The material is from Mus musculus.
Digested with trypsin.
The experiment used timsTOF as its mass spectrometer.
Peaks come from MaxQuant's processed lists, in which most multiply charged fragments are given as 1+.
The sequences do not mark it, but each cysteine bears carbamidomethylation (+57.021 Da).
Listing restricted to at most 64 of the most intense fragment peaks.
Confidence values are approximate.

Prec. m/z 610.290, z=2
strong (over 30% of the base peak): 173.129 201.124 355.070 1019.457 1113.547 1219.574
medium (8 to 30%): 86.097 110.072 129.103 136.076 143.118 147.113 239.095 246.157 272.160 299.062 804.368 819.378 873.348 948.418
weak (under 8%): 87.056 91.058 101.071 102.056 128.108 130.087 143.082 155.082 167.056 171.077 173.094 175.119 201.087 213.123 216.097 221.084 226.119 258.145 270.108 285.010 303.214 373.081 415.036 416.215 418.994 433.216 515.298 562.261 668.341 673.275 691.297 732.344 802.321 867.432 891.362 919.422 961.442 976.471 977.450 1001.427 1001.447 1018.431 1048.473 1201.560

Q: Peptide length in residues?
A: 11 amino acid residues.

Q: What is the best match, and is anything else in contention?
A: SIAESCRPGDK (99%)

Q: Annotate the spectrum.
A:
- y1, 147.113
- y4, 416.215
- y6, 732.344
- y7, 819.378
- y8, 948.418
- y9, 1019.457
- b2, 201.124
- b3, 272.160
- b7, 804.368
- y1-H2O, 129.103
- y1-NH3, 130.087
- y9-H2O, 1001.447
- a2, 173.129
- p, 1219.574
- internal PG, 155.082
- internal AE-CO, 173.094
- internal AE, 201.087
- internal PGD, 270.108
- L/I immonium, 86.097
- E immonium, 102.056

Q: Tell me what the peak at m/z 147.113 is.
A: m/z 147.113 is identified as y1, representing the last residue (K), charge 1+.

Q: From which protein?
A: Succinate dehydrogenase [ubiquinone] flavoprotein subunit, mitochondrial (Sdha, Q8K2B3), residues 470 to 480.

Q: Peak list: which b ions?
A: b2, b3 and b7.

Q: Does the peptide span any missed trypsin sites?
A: None.